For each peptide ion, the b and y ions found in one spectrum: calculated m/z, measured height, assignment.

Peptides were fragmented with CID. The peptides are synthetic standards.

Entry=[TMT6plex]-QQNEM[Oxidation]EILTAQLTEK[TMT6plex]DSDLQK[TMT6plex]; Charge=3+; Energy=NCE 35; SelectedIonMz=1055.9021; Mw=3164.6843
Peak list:
376.2757,22% = y1;617.4184,67% = y3;646.3847,11% = y7++;729.3729,11% = b4;
761.4299,11% = y9++;817.9719,11% = y10++;819.4774,56% = y5;917.5198,22% = y12++;
934.5043,11% = y6;968.0436,11% = y13++;1005.4509,11% = b6;1024.5856,100% = y14++;
1116.6010,11% = b15++;1174.1144,44% = b16++;1275.1439,67% = b18++;1395.7152,22% = b20++;
1521.8524,11% = y9

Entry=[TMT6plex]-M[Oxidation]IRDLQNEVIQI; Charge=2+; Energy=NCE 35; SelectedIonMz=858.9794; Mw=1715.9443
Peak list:
623.3266,22% = b8++;670.8802,4% = y11++;672.8608,39% = b9++;715.3985,4% = y6;
729.4028,48% = b10++;761.4177,39% = b4;793.4321,100% = b11++;843.4570,4% = y7;
956.5411,4% = y8;1245.6459,4% = b8;1344.7144,13% = b9;1457.7983,22% = b10

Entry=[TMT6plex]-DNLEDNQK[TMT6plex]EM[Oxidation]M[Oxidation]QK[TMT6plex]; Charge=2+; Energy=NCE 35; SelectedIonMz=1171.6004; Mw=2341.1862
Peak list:
345.1971,2% = b1;376.2757,13% = y1;459.2401,3% = b2;572.3242,4% = b3;
642.8564,3% = y6++;701.3668,13% = b4;708.3802,2% = b8++;763.9072,1% = y8++;
772.9015,15% = b9++;798.4051,4% = y4;816.3937,18% = b5;821.4207,1% = y9++;
846.4192,4% = b10++;885.9420,2% = y10++;919.9369,6% = b11++;927.4477,7% = y5;
930.4366,6% = b6;942.4840,32% = y11++;983.9662,100% = b12++;999.5054,12% = y12++;
1058.4952,6% = b7;1284.7056,2% = y6;1412.7642,1% = y7;1415.7531,1% = b8;
1526.8071,11% = y8;1544.7957,1% = b9;1641.8341,6% = y9;1770.8766,2% = y10;
1883.9607,1% = y11;1966.9250,4% = b12;1998.0037,3% = y12

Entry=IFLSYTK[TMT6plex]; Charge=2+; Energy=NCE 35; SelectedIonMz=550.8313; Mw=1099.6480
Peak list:
261.1598,8% = b2;374.2438,4% = b3;376.2757,8% = y1;420.7551,5% = y5++;
461.2758,100% = b4;477.3234,22% = y2;494.2893,2% = y6++;624.3392,6% = b5;
640.3867,9% = y3;725.3868,2% = b6;727.4188,13% = y4;840.5028,8% = y5

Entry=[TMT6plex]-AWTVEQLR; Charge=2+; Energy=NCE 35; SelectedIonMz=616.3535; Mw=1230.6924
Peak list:
175.1190,7% = y1;273.1557,19% = y4++;288.2030,6% = y2;301.2073,66% = b1;
416.2616,79% = y3;487.2866,34% = b2;545.3042,16% = y4;588.3343,39% = b3;
644.3726,18% = y5;687.4027,69% = b4;745.4203,48% = y6;816.4453,100% = b5;
931.4996,79% = y7;944.5039,63% = b6;1057.5880,40% = b7

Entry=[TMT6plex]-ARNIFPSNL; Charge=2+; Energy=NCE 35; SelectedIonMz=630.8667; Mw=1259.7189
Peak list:
246.1448,4% = y2;301.2073,1% = b1;333.1768,2% = y3;342.7213,3% = b4++;
416.2556,13% = b5++;430.2296,25% = y4;457.3084,2% = b2;464.7820,12% = b6++;
508.2979,10% = b7++;565.3194,100% = b8++;571.3514,3% = b3;577.2980,7% = y5;
684.4354,9% = b4;804.4250,3% = y7;831.5038,50% = b5;960.5261,2% = y8;
1015.5886,5% = b7;1129.6316,1% = b8

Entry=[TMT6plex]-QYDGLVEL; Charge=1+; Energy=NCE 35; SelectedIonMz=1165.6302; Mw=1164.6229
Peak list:
358.2288,7% = b1;521.2921,10% = b2;636.3190,100% = b3;693.3405,21% = b4;
806.4246,76% = b5;808.4087,1% = y7;905.4930,89% = b6;1034.5356,90% = b7

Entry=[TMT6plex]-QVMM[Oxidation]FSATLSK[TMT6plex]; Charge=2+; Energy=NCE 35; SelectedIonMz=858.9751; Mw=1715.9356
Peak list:
358.2288,87% = b1;376.2757,65% = y1;457.2972,100% = b2;463.3078,83% = y2;
576.3918,43% = y3;588.3377,84% = b3;630.8301,5% = y9++;677.4395,76% = y4;
735.3731,43% = b4;748.4766,67% = y5;835.5087,87% = y6;882.4415,31% = b5;
969.4735,20% = b6;982.5771,69% = y7;1040.5106,25% = b7;1129.6124,31% = y8;
1141.5583,28% = b8;1254.6423,29% = b9;1260.6530,73% = y9;1341.6744,31% = b10;
1359.7213,60% = y10

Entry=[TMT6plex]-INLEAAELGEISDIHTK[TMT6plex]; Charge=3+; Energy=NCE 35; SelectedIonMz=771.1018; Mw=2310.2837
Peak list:
307.6948,3% = y3++;343.2543,5% = b1;364.2368,2% = y4++;376.2757,13% = y1;
457.2972,2% = b2;465.2663,2% = y6++;477.3234,12% = y2;521.8083,5% = y7++;
570.3813,8% = b3;586.3297,4% = y8++;614.3823,18% = y3;614.8404,7% = y9++;
671.3824,4% = y10++;699.4238,37% = b4;727.4664,100% = y4;735.9037,10% = y11++;
806.9408,2% = y13++;841.4981,5% = b6;842.4933,5% = y5;871.4621,1% = y14++;
917.9910,9% = b15++;928.0042,2% = y15++;929.5254,10% = y6;968.5149,7% = b16++;
970.5406,14% = b7;985.0256,5% = y16++;1042.6094,4% = y7;1083.6248,4% = b8;
1140.6462,2% = b9;1228.6735,2% = y9;1269.6888,7% = b10;1382.7728,3% = b11;
1584.8318,3% = b13;1697.9159,1% = b14

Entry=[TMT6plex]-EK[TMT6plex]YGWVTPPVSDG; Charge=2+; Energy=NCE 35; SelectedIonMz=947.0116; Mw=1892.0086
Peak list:
359.2128,1% = b1;474.2195,6% = y5;571.2722,90% = y6;611.3552,10% = b6++;
661.8791,17% = b7++;672.3199,14% = y7;710.4055,5% = b8++;716.4707,2% = b2;
758.9318,4% = b9++;767.9088,1% = y12++;771.3883,2% = y8;808.4661,46% = b10++;
851.9821,17% = b11++;879.5340,4% = b3;909.4955,29% = b12++;936.5555,2% = b4;
957.4677,3% = y9;1014.4891,1% = y10;1122.6348,8% = b5;1221.7032,30% = b6;
1322.7509,100% = b7;1534.8103,1% = y12

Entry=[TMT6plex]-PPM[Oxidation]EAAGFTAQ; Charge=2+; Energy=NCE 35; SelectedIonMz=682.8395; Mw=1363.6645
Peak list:
218.1135,7% = y2;319.1612,30% = y3;466.2296,7% = y4;523.2511,41% = y5;
594.2882,19% = y6;665.3253,37% = y7;700.3537,7% = b4;771.3909,22% = b5;
842.4280,37% = b6;899.4494,19% = b7;1046.5178,100% = b8;1147.5656,37% = b9;
1218.6027,89% = b10

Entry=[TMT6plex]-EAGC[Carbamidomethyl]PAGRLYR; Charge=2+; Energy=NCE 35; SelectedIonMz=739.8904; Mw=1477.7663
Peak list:
332.6981,6% = y5++;338.1823,3% = y2;359.2128,20% = b1;430.2499,9% = b2;
451.2664,6% = y3;487.2714,6% = b3;514.7609,9% = b8++;560.7877,100% = y10++;
571.3029,6% = b9++;647.3020,17% = b4;652.8346,23% = b10++;664.3889,9% = y5;
815.3919,14% = b6;832.4788,11% = y7;1028.5145,9% = b8;1049.5309,9% = y9;
1120.5680,14% = y10;1141.5985,3% = b9;1304.6619,26% = b10

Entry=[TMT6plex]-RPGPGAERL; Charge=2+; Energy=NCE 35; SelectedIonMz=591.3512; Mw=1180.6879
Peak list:
288.2030,10% = y2;386.2713,24% = b1;417.2456,2% = y3;447.7534,5% = b7++;
483.3241,2% = b2;488.2827,1% = y4;525.8040,100% = b8++;540.3455,2% = b3;
545.3042,8% = y5;637.3983,1% = b4;642.3569,2% = y6;765.4569,2% = b6;
796.4312,56% = y8;894.4995,20% = b7